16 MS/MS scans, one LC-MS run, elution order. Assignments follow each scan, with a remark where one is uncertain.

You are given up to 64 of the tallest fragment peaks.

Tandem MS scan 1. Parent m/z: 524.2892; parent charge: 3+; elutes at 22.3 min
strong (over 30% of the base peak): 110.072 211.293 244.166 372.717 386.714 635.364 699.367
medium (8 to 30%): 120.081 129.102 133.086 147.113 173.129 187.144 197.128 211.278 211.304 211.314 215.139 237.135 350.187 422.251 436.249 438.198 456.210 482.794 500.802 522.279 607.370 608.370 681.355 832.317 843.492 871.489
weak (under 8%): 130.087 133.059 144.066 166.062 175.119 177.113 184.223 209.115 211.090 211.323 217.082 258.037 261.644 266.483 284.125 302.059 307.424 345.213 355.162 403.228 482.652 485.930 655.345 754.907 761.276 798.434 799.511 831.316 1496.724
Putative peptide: RDIHIHVPEGATPK selected as M+1
Reliability: 0.99
Marked peaks: 147.113 is y1 | 244.166 is y2 | 345.213 is y3 | 699.367 is y7 | 350.187 is y7^2 | 798.434 is y8 | 522.279 is b4 | 261.644 is b4^2 | 635.364 is b5 | 386.714 is b6^2 | 871.489 is b7 | 436.249 is b7^2 | 129.102 is y1-H2O | 130.087 is y1-NH3 | 681.355 is y7-H2O | 607.370 is a5 | 843.492 is a7 | 197.128 is internal-VP | 237.135 is internal-HV | 284.125 is internal-PEG | 355.162 is internal-PEGA | 456.210 is internal-PEGAT | 110.072 is H immonium | 608.370 is a5 M+1

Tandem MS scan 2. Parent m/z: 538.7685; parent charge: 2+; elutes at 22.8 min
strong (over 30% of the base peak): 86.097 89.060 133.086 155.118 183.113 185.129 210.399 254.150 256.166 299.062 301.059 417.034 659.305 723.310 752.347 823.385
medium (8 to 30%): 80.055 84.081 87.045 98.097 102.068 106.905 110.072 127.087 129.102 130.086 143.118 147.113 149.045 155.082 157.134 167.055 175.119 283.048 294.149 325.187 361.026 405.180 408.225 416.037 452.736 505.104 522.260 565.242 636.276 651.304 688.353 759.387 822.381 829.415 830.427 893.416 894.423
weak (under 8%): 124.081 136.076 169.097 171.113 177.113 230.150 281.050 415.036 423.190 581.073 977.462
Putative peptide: [+26.0157]-VGAATEVEM[+15.9949]K
Reliability: 0.75
Competing matches: something else, probability 0.25
Marked peaks: 147.113 is y1 | 294.149 is y2 | 423.190 is y3 | 522.260 is y4 | 651.304 is y5 | 752.347 is y6 | 823.385 is y7 | 894.423 is y8 | 183.113 is b2 | 254.150 is b3 | 325.187 is b4 | 129.102 is y1-H2O | 130.086 is y1-NH3 | 230.150 is y2-CH4SO | 405.180 is y3-H2O | 688.353 is y6-CH4SO | 759.387 is y7-CH4SO | 830.427 is y8-CH4SO | 408.225 is b5-H2O | 98.097 is a1 | 155.118 is a2 | 84.081 is K-NH3 immonium

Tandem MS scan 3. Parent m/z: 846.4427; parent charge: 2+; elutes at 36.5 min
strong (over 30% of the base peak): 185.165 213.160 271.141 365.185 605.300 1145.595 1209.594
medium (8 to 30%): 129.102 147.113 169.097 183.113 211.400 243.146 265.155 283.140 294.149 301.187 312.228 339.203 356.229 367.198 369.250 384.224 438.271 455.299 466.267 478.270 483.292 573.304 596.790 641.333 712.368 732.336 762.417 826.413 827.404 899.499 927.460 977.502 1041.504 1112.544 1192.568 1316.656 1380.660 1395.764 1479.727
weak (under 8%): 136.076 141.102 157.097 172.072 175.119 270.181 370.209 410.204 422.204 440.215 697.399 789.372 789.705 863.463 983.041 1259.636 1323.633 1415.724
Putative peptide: LVVGNPANTNAYIAM[+15.9949]K
Reliability: 0.99
Marked peaks: 147.113 is y1 | 294.149 is y2 | 365.185 is y3 | 478.270 is y4 | 641.333 is y5 | 712.368 is y6 | 826.413 is y7 | 927.460 is y8 | 1041.504 is y9 | 1112.544 is y10 | 1209.594 is y11 | 605.300 is y11^2 | 1323.633 is y12 | 1380.660 is y13 | 1479.727 is y14 | 213.160 is b2 | 312.228 is b3 | 369.250 is b4 | 483.292 is b5 | 129.102 is y1-H2O | 301.187 is y3-CH4SO | 762.417 is y7-CH4SO | 863.463 is y8-CH4SO | 977.502 is y9-CH4SO | 1145.595 is y11-CH4SO | 1192.568 is y11-NH3 | 573.304 is y11-CH4SO^2 | 596.790 is y11-NH3^2 | 1259.636 is y12-CH4SO | 1316.656 is y13-CH4SO | 1415.724 is y14-CH4SO | 466.267 is b5-NH3 | 185.165 is a2 | 455.299 is a5 | 141.102 is internal-PA-CO | 157.097 is internal-VG | 169.097 is internal-PA | 172.072 is internal-GN | 271.141 is internal-VGN | 283.140 is internal-NPA | 370.209 is internal-VVGN | 136.076 is Y immonium

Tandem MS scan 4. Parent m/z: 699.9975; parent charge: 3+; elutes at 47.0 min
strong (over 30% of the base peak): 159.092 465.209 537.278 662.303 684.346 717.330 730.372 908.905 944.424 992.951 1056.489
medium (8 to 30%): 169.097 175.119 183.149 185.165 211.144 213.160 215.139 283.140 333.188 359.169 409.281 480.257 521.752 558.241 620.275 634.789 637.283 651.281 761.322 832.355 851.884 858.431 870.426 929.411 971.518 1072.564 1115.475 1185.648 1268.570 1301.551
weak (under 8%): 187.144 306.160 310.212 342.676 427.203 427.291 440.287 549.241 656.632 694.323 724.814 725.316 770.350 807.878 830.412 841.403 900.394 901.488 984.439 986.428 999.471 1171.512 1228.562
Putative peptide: IPANYRDPN[+0.9840]GEWFGFSAR
Reliability: 0.99
Marked peaks: 175.119 is y1 | 333.188 is y3 | 480.257 is y4 | 537.278 is y5 | 684.346 is y6 | 342.676 is y6^2 | 870.426 is y7 | 999.471 is y8 | 1056.489 is y9 | 1171.512 is y10 | 1268.570 is y11 | 634.789 is y11^2 | 770.350 is y13^2 | 851.884 is y14^2 | 908.905 is y15^2 | 944.424 is y16^2 | 992.951 is y17^2 | 662.303 is y17^3 | 211.144 is b2 | 830.412 is b7 | 521.752 is b9^2 | 1228.562 is b11 | 427.203 is y7-NH3^2 | 900.394 is y15-NH3^2 | 984.439 is y17-NH3^2 | 183.149 is a2 | 694.323 is p-NH3^3 | 169.097 is internal-PA | 283.140 is internal-PAN | 549.241 is internal-NYRD | 717.330 is internal-PANYRD | 159.092 is W immonium

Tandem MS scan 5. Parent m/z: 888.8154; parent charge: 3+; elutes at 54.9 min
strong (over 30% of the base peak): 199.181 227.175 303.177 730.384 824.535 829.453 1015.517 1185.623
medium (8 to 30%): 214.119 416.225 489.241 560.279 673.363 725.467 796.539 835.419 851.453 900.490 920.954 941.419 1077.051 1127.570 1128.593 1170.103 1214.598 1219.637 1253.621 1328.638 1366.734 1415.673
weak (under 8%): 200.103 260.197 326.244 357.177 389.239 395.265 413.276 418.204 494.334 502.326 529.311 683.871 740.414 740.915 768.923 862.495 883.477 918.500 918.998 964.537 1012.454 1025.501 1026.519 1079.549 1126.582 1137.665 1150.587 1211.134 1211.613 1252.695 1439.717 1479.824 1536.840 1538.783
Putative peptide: LIVSVGRVPN[+0.9840]TDNLGLDAVGLAADQR
Reliability: 0.90
Marked peaks: 303.177 is y2 | 418.204 is y3 | 489.241 is y4 | 560.279 is y5 | 673.363 is y6 | 730.384 is y7 | 829.453 is y8 | 900.490 is y9 | 1015.517 is y10 | 1128.593 is y11 | 1185.623 is y12 | 920.954 is y18^2 | 1077.051 is y21^2 | 1126.582 is y22^2 | 1170.103 is y23^2 | 1219.637 is y24^2 | 227.175 is b2 | 326.244 is b3 | 413.276 is b4 | 725.467 is b7 | 824.535 is b8 | 1137.665 is b11 | 1252.695 is b12 | 1366.734 is b13 | 683.871 is b13^2 | 1479.824 is b14 | 740.414 is b14^2 | 1536.840 is b15 | 768.923 is b15^2 | 918.500 is b18^2 | 395.265 is b4-H2O | 494.334 is b5-H2O | 199.181 is a2 | 796.539 is a8 | 357.177 is internal-GLDA | 740.915 is b14^2 M+1 | 918.998 is b18^2 M+1

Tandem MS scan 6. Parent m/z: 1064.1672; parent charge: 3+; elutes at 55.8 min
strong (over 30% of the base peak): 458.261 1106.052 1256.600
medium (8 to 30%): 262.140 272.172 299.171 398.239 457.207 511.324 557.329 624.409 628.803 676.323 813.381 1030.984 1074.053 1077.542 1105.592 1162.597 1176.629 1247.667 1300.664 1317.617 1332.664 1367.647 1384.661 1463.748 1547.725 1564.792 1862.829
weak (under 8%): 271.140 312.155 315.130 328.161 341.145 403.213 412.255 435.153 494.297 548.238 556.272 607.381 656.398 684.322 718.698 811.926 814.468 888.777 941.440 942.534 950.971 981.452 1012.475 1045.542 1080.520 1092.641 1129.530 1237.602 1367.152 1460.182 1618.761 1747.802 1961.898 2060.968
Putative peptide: AAQGEVC[+57.0215]NSLVVVDEAYQPFAQHSWMPR selected as M+1
Reliability: 0.99
Marked peaks: 272.172 is y2 | 403.213 is y3 | 676.323 is y5 | 813.381 is y6 | 941.440 is y7 | 1012.475 is y8 | 1256.600 is y10 | 628.803 is y10^2 | 1384.661 is y11 | 1547.725 is y12 | 1618.761 is y13 | 1747.802 is y14 | 1862.829 is y15 | 1961.898 is y16 | 981.452 is y16^2 | 2060.968 is y17 | 1030.984 is y17^2 | 1080.520 is y18^2 | 1237.602 is y21^2 | 1317.617 is y22^2 | 1367.152 is y23^2 | 1460.182 is y25^2 | 271.140 is b3 | 328.161 is b4 | 457.207 is b5 | 556.272 is b6 | 1129.530 is b11 | 684.322 is y11-NH3^2 | 315.130 is internal-QGE | 1367.647 is y23^2 M+1

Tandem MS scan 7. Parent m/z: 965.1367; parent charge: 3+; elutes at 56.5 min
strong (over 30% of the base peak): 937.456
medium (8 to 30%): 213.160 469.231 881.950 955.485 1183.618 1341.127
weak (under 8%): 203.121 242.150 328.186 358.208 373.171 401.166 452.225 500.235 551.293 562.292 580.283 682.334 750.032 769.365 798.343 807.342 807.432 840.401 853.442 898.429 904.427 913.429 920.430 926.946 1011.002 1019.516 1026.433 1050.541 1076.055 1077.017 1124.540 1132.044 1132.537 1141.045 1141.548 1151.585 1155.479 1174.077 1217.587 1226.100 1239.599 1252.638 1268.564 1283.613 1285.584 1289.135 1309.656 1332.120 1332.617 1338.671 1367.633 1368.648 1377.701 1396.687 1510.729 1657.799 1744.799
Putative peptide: LVDN[+0.9840]GIQGMLGHFNSGTTIPASMVYNR
Reliability: 0.99
Marked peaks: 452.225 is y3 | 551.293 is y4 | 682.334 is y5 | 769.365 is y6 | 840.401 is y7 | 937.456 is y8 | 469.231 is y8^2 | 1050.541 is y9 | 1151.585 is y10 | 1252.638 is y11 | 1309.656 is y12 | 1396.687 is y13 | 1510.729 is y14 | 1657.799 is y15 | 1077.017 is y20^2 | 1141.045 is y21^2 | 1226.100 is y23^2 | 1283.613 is y24^2 | 1341.127 is y25^2 | 213.160 is b2 | 328.186 is b3 | 500.235 is b5 | 920.430 is y8-NH3 | 1132.044 is y21-H2O^2 | 1132.537 is y21-NH3^2 | 1217.587 is y23-NH3^2 | 1332.120 is y25-H2O^2 | 1332.617 is y25-NH3^2 | 913.429 is b18-H2O^2 | 242.150 is internal-IQ | 401.166 is internal-DN[+0.9840]GI | 1141.548 is y21^2 M+1

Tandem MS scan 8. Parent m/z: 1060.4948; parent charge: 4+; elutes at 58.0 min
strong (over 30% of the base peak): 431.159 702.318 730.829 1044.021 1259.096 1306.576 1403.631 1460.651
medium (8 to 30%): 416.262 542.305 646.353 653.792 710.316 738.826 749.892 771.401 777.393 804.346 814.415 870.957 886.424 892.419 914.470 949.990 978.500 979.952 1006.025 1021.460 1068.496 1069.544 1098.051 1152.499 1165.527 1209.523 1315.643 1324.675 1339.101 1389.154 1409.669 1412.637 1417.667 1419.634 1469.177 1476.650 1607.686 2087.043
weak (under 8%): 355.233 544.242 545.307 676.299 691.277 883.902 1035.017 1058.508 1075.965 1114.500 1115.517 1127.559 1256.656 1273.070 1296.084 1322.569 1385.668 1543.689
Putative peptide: LREGSLDDKEIELELSAGMPSMDIM[+15.9949]GPPGMEDMTEQIR selected as M+2
Reliability: 0.99
Marked peaks: 416.262 is y3 | 545.307 is y4 | 646.353 is y5 | 777.393 is y6 | 892.419 is y7 | 1021.460 is y8 | 1152.499 is y9 | 1209.523 is y10 | 1306.576 is y11 | 653.792 is y11^2 | 1403.631 is y12 | 702.318 is y12^2 | 1460.651 is y13 | 730.829 is y13^2 | 1607.686 is y14 | 804.346 is y14^2 | 1075.965 is y19^2 | 771.401 is b7 | 886.424 is b8 | 1256.656 is b11 | 749.892 is b13^2 | 814.415 is b14^2 | 870.957 is b15^2 | 914.470 is b16^2 | 949.990 is b17^2 | 978.500 is b18^2 | 2087.043 is b19 | 1044.021 is b19^2 | 1259.096 is b23^2 | 1315.643 is b24^2 | 1389.154 is b25^2 | 1417.667 is b26^2 | 1543.689 is y14-CH4SO | 1035.017 is b19-H2O^2 | 1127.559 is b21-NH3^2 | 431.159 is internal-PSMD | 544.242 is internal-PSMDI | 691.277 is internal-PSMDIM[+15.9949]

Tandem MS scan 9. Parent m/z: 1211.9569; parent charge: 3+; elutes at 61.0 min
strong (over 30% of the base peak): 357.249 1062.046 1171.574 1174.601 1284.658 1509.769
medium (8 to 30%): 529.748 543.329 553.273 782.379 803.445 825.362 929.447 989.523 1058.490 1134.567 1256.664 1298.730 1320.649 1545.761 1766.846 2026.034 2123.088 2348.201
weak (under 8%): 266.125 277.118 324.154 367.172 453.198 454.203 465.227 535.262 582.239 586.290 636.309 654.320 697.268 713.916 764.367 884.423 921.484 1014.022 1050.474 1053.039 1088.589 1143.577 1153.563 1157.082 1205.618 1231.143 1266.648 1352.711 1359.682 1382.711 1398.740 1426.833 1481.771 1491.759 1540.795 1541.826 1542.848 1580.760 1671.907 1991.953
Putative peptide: HGATSVTQFELLPQPPEEEDKPLVWPYWPIK selected as M+2
Reliability: 0.99
Marked peaks: 357.249 is y3 | 543.329 is y4 | 803.445 is y6 | 989.523 is y7 | 1088.589 is y8 | 1298.730 is y10 | 1426.833 is y11 | 713.916 is y11^2 | 2026.034 is y16 | 2123.088 is y17 | 1062.046 is y17^2 | 2348.201 is y19 | 1174.601 is y19^2 | 1231.143 is y20^2 | 266.125 is b3 | 367.172 is b4 | 454.203 is b5 | 553.273 is b6 | 654.320 is b7 | 782.379 is b8 | 929.447 is b9 | 465.227 is b9^2 | 1058.490 is b10 | 529.748 is b10^2 | 1171.574 is b11 | 586.290 is b11^2 | 1284.658 is b12 | 1509.769 is b14 | 1053.039 is y17-H2O^2 | 535.262 is b6-H2O | 636.309 is b7-H2O | 764.367 is b8-H2O | 1153.563 is b11-H2O | 1266.648 is b12-H2O | 1491.759 is b14-H2O | 1143.577 is a11 | 1256.664 is a12 | 1481.771 is a14 | 1205.618 is p-NH3^3 | 277.118 is internal-FE | 324.154 is internal-PPE | 453.198 is internal-PPEE | 582.239 is internal-PPEEE | 697.268 is internal-PPEEED

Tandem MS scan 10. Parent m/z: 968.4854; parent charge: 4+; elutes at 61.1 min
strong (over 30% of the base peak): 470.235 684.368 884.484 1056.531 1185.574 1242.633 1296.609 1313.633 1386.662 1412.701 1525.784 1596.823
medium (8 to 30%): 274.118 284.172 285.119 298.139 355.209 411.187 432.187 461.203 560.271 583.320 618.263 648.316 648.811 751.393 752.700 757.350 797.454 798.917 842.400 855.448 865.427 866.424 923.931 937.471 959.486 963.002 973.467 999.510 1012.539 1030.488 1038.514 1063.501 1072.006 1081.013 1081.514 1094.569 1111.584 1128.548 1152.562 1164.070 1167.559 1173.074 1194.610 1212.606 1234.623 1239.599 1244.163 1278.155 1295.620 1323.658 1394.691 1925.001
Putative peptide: FSGGTWGMVVGHVAPEAYVGGTIALVQEGDSITIDAHK selected as M+1
Reliability: 0.99
Marked peaks: 284.172 is y2 | 355.209 is y3 | 470.235 is y4 | 583.320 is y5 | 684.368 is y6 | 797.454 is y7 | 884.484 is y8 | 999.510 is y9 | 1056.531 is y10 | 1185.574 is y11 | 1313.633 is y12 | 1412.701 is y13 | 1525.784 is y14 | 1596.823 is y15 | 798.917 is y15^2 | 1925.001 is y19 | 963.002 is y19^2 | 1012.539 is y20^2 | 1242.633 is y24^2 | 1278.155 is y25^2 | 1212.606 is y36^3 | 1386.662 is b14 | 842.400 is b17^2 | 923.931 is b18^2 | 973.467 is b19^2 | 1030.488 is b21^2 | 1081.013 is b22^2 | 1173.074 is b24^2 | 1038.514 is y10-H2O | 1167.559 is y11-H2O | 1295.620 is y12-H2O | 1296.609 is y12-NH3 | 648.316 is y12-H2O^2 | 648.811 is y12-NH3^2 | 1394.691 is y13-H2O | 274.118 is b3-H2O | 432.187 is b5-H2O | 618.263 is b6-H2O | 1072.006 is b22-H2O^2 | 1128.548 is b23-H2O^2 | 1164.070 is b24-H2O^2 | 298.139 is internal-APE | 461.203 is internal-PEAY | 560.271 is internal-PEAYV | 1081.514 is b22^2 M+1

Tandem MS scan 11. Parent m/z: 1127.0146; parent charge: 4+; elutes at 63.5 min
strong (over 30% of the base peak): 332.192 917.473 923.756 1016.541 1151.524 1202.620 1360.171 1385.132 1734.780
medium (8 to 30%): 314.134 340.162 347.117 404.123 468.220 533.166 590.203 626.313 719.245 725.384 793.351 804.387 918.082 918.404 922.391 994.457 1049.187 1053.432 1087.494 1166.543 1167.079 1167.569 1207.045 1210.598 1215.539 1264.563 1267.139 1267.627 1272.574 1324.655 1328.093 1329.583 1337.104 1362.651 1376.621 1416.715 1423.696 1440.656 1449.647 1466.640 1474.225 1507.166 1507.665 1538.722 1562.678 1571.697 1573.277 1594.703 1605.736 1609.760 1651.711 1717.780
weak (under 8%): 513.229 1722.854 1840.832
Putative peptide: KYPNATEIVWC[+57.0215]QDEPQNQGAWFFVQHYIMENMTDGQK selected as M+2
Reliability: 0.99
Marked peaks: 332.192 is y3 | 340.162 is y6^2 | 793.351 is y7 | 922.391 is y8 | 1053.432 is y9 | 1329.583 is y11 | 1466.640 is y12 | 1594.703 is y13 | 1840.832 is y15 | 994.457 is y16^2 | 1087.494 is y17^2 | 1151.524 is y19^2 | 1272.574 is y21^2 | 1385.132 is y23^2 | 923.756 is y23^3 | 1449.647 is y24^2 | 1507.166 is y25^2 | 804.387 is b7 | 917.473 is b8 | 1016.541 is b9 | 1202.620 is b10 | 1362.651 is b11 | 1605.736 is b13 | 1734.780 is b14 | 1207.045 is y20-NH3^2 | 1328.093 is y22-NH3^2 | 1376.621 is y23-NH3^2 | 1440.656 is y24-H2O^2 | 1562.678 is y26-NH3^2 | 347.117 is internal-WC[+57.0215] | 404.123 is internal-C[+57.0215]QD | 468.220 is internal-PQNQ | 513.229 is internal-PNATE | 533.166 is internal-C[+57.0215]QDE | 590.203 is internal-WC[+57.0215]QD | 626.313 is internal-PNATEI | 1507.665 is y25^2 M+1

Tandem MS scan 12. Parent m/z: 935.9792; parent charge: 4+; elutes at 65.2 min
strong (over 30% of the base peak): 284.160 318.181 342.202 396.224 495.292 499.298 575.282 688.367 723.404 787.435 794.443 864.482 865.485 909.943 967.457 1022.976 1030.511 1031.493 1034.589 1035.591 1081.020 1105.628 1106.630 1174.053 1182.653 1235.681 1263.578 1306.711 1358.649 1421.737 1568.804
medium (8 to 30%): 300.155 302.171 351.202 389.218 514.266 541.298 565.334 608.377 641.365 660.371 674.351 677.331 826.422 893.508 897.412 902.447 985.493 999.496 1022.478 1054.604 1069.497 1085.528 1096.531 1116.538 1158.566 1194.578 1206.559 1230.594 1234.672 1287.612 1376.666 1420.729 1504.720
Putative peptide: VFAAGEIVPGLQVLDAVQN[+0.9840]NTVQIGHTAGYYYFGK
Reliability: 0.65
Competing matches: VFAAGEIVPGLQVLDAVQN[+0.9840]NTVQLGHTAGYYYFGK, probability 0.25; VFAAGEIVPGLQVLDAVQNN[+0.9840]TVQIGHTAGYYYFGK, probability 0.05
Marked peaks under the best match: 351.202 is y3 | 514.266 is y4 | 677.331 is y5 | 897.412 is y7 | 1069.497 is y9 | 1206.559 is y10 | 1263.578 is y11 | 1376.666 is y12 | 1504.720 is y13 | 909.943 is y16^2 | 967.457 is y17^2 | 1031.493 is y18^2 | 1081.020 is y19^2 | 1116.538 is y20^2 | 1174.053 is y21^2 | 1230.594 is y22^2 | 985.493 is y27^3 | 318.181 is b3 | 389.218 is b4 | 575.282 is b6 | 688.367 is b7 | 787.435 is b8 | 1182.653 is b12 | 1358.649 is y12-H2O | 1022.478 is y18-H2O^2 | 1022.976 is y18-NH3^2 | 660.371 is a7 | 300.155 is internal-GEI | 342.202 is internal-EIV | 396.224 is internal-PGLQ | 495.292 is internal-PGLQV | 608.377 is internal-PGLQVL

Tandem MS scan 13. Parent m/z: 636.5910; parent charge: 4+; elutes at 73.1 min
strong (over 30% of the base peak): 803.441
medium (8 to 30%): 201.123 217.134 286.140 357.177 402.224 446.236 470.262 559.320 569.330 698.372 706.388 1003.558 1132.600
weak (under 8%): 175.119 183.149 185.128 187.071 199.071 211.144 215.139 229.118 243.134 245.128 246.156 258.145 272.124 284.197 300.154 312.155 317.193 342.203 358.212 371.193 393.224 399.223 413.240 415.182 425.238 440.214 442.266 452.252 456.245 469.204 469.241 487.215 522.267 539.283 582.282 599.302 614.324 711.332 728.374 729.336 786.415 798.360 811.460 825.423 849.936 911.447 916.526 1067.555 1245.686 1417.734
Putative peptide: ADVALVEIGGTVGDIESLPFLEAAR selected as M+1
Reliability: 0.99
Marked peaks: 175.119 is y1 | 246.156 is y2 | 317.193 is y3 | 446.236 is y4 | 559.320 is y5 | 706.388 is y6 | 803.441 is y7 | 402.224 is y7^2 | 916.526 is y8 | 1003.558 is y9 | 1132.600 is y10 | 1245.686 is y11 | 1417.734 is y13 | 187.071 is b2 | 286.140 is b3 | 357.177 is b4 | 470.262 is b5 | 569.330 is b6 | 698.372 is b7 | 811.460 is b8 | 786.415 is y7-NH3 | 452.252 is b5-H2O | 258.145 is a3 | 442.266 is a5 | 183.149 is internal-LP-CO | 185.128 is internal-AL | 201.123 is internal-TV | 211.144 is internal-LP | 215.139 is internal-EI-CO | 217.134 is internal-PF-CO | 229.118 is internal-VE | 243.134 is internal-EI | 245.128 is internal-PF | 272.124 is internal-VGD | 284.197 is internal-VAL | 300.154 is internal-EIG | 342.203 is internal-LVE | 358.212 is internal-LPF | 399.223 is internal-DVAL | 413.240 is internal-ALVE | 415.182 is internal-GDIE

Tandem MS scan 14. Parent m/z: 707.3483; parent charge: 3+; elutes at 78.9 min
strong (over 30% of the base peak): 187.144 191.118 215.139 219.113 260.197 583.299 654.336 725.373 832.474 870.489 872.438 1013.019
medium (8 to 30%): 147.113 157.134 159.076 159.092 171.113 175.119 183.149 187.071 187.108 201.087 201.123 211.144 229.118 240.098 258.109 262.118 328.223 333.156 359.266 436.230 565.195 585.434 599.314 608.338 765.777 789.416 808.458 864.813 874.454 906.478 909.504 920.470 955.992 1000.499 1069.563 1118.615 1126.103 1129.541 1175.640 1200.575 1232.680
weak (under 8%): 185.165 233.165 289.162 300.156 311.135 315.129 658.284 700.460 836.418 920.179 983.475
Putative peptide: TILFN[+0.9840]AQMAEQFAAFFNR
Reliability: 0.90
Competing matches: TILFNAQ[+0.9840]MAEQFAAFFNR, probability 0.05
Marked peaks under the best match: 175.119 is y1 | 289.162 is y2 | 436.230 is y3 | 583.299 is y4 | 654.336 is y5 | 725.373 is y6 | 872.438 is y7 | 1000.499 is y8 | 1129.541 is y9 | 1200.575 is y10 | 215.139 is b2 | 328.223 is b3 | 789.416 is b7 | 983.475 is y8-NH3 | 187.144 is a2 | 315.129 is internal-N[+0.9840]AQ

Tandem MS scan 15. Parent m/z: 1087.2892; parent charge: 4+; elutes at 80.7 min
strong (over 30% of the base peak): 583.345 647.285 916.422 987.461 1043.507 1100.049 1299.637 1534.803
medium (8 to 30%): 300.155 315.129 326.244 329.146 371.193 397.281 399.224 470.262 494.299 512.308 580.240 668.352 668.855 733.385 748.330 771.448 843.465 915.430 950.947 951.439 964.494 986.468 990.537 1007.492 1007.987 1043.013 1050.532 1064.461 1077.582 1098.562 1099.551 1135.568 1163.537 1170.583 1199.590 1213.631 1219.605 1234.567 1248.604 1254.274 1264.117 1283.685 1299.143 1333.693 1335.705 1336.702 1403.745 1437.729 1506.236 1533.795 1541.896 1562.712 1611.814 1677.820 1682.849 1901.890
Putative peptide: FYLGEEAILSNVPTYMC[+57.0215]RRPDDLQYVLDHMEELVVK selected as M+3
Reliability: 0.45
Competing matches: something else, probability 0.55
Marked peaks: 1099.551 is y9 | 1100.049 is y18^2 | 1336.702 is b12 | 1534.803 is b14 | 1199.590 is b20^2 | 964.494 is y16-H2O^2 | 1219.605 is b11-H2O | 1248.604 is b21-NH3^2

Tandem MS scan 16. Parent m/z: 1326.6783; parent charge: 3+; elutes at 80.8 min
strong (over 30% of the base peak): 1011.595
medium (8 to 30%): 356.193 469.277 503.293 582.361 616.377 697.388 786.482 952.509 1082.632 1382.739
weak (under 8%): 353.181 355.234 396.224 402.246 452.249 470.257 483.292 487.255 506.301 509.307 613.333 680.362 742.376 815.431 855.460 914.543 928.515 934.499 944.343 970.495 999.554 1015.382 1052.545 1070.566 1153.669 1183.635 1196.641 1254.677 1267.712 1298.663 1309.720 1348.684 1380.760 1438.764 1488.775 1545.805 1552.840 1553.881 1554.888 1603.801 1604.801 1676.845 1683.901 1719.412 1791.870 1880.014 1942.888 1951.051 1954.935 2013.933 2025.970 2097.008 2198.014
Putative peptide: VQQLLDPGTPFLELSQLAAYDMYDNAAPGAGIITGIGR selected as M+2
Reliability: 0.99
Marked peaks: 402.246 is y4 | 503.293 is y5 | 616.377 is y6 | 786.482 is y8 | 914.543 is y10 | 1011.595 is y11 | 506.301 is y11^2 | 1082.632 is y12 | 1153.669 is y13 | 1267.712 is y14 | 1382.739 is y15 | 1545.805 is y16 | 1676.845 is y17 | 1791.870 is y18 | 1954.935 is y19 | 2025.970 is y20 | 2097.008 is y21 | 356.193 is b3 | 469.277 is b4 | 582.361 is b5 | 697.388 is b6 | 952.509 is b9 | 1196.641 is b11 | 1309.720 is b12 | 1438.764 is b13 | 1880.014 is b17 | 1951.051 is b18 | 452.249 is b4-NH3 | 680.362 is b6-NH3 | 934.499 is b9-H2O | 353.181 is internal-PGTP | 355.234 is internal-QLL | 396.224 is internal-PGAGI | 470.257 is internal-QLLD | 483.292 is internal-QQLL | 487.255 is internal-PFLE | 509.307 is internal-PGAGII | 613.333 is internal-PGTPFL

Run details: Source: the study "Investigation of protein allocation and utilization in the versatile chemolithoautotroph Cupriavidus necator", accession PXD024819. Sample species: Cupriavidus necator H16. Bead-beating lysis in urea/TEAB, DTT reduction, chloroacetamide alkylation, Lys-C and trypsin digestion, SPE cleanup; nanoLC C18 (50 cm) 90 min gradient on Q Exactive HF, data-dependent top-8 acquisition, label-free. Sample conditions: strain: H16 (DSM 428); genome: GCA_000009285.2; material: whole cells; setting: chemostat steady state; medium: minimal medium, ammonium limitation (fructose carbon source); dilution rate: 0.20 per hour. Enzyme: trypsin. The mass spectrometer used was Q Exactive HF, with HCD as the fragmentation method.